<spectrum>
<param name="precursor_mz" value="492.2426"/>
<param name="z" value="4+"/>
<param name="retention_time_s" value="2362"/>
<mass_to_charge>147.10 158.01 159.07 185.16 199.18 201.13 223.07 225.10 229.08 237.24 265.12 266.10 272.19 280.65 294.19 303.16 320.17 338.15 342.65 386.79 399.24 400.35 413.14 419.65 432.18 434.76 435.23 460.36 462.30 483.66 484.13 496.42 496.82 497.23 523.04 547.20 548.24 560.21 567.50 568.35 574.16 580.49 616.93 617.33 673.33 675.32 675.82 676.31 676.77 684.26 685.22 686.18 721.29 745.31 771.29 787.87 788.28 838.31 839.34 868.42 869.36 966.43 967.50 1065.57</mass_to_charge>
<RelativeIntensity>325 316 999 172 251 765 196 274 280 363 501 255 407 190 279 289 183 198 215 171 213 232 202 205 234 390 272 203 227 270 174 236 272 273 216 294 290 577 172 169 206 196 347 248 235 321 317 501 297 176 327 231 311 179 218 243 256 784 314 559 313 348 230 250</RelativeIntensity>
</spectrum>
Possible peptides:
* VEYSHGEVVKYDC(cam)KPR - secure
Modified residues: carbamidomethylation on C13
Elemental formula: C86H132N24O27S
Bonds covered: 12 of 15
Annotated peaks: 272.19: y2, 400.35: y3, 560.21: y4, 280.65: y4++, 675.32: y5, 338.15: y5++, 838.31: y6, 419.65: y6++, 966.43: y7, 1065.57: y8, 432.18: y10+++, 676.31: y11++, 496.82: y12+++, 787.87: y13++, 229.08: b2, 673.33: b6, 158.01: y1-NH3, 201.13: a2, 839.34: y6 13C, 967.50: y7 13C

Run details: The sample under study is from Mus musculus. Digestion: trypsin. MS2 resolution: low (0.5 m/z tolerance).